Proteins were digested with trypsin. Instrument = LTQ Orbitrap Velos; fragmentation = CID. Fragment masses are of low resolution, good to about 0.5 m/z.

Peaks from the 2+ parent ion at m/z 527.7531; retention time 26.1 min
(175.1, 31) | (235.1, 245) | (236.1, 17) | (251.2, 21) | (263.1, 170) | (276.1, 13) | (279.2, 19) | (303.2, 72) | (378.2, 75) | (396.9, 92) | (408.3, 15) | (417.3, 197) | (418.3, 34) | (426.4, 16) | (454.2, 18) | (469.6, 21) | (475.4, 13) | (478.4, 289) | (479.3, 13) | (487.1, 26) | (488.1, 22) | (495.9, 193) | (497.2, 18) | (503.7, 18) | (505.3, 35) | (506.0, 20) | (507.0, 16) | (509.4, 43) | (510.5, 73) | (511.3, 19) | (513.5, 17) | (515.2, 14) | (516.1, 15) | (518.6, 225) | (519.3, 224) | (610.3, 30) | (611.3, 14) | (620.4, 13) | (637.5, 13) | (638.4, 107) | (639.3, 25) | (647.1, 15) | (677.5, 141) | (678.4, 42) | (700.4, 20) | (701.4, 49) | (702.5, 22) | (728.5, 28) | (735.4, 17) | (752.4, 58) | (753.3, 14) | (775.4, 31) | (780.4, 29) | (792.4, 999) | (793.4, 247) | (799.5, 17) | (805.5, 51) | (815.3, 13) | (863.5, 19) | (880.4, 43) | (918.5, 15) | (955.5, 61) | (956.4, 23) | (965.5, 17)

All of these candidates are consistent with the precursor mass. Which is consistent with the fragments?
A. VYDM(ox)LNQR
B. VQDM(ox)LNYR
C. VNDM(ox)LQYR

A. Series b and y, matched ions: 13 for A, 4 for B and 4 for C.

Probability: 0.99
Peak assignments:
y1 175.1
y2 303.2
y3 417.3
y5 677.5
y6 792.4
y6 2+ 396.9
y7 955.5
y7 2+ 478.4
b2 263.1
b3 378.2
b5 638.4
b6 752.4
b7 880.4
y6-NH3 775.4
a2 235.1
a5 610.3
prec-H2O 2+ 518.6
y3 iso1 418.3
b5 iso1 639.3
y5 iso1 678.4
b6 iso1 753.3
y6 iso1 793.4
y7 iso1 956.4